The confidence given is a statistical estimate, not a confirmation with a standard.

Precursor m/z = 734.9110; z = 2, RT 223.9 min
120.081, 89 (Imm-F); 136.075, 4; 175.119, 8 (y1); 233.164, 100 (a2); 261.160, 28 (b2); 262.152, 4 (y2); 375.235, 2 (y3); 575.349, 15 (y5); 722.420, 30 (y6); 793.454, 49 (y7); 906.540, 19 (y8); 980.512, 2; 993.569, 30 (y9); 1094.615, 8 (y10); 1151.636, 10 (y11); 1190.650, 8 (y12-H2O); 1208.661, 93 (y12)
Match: FLGGTSLAFSLLSR
Match confidence: secure, 99%
Modified residues: none | Elemental formula: C68H109N17O19 | Monoisotopic mass: 1467.8086 Da | Explained intensity: 99% | Backbone bonds with an ion: 11 of 13 | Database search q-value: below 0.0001 | From protein: 5'-nucleotidase SurE (surE, Q88MF1) | Species: Pseudomonas putida | Order not fixed by the main ion series: F1-L2, S10-L11

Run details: This sample is of Pseudomonas putida KT2440 origin. Sample details: strain: PaW85 (KT2440 isogenic); material: whole cells; genotype: rluA deletion; medium: M9 glucose + casamino acids; time: mid-log phase. The sample was digested using trypsin. Instrument for these spectra: LTQ Orbitrap XL.